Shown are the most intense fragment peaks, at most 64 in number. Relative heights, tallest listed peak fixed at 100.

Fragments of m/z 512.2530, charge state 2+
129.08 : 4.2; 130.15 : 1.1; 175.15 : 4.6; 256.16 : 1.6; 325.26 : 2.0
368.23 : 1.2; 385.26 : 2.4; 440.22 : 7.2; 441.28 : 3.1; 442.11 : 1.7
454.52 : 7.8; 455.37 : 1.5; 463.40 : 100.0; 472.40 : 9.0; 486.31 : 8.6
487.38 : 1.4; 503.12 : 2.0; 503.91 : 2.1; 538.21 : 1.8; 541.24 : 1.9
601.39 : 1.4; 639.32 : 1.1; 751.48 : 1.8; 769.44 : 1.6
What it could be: no reliable match

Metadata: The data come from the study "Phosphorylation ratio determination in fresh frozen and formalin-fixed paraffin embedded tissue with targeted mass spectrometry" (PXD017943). Organism(s): Homo sapiens. Sample details: material: fresh frozen brain tissue; clinical group: normal brain. Instrument for these spectra: Orbitrap Fusion Lumos. MS2 resolution: low (0.5 m/z tolerance).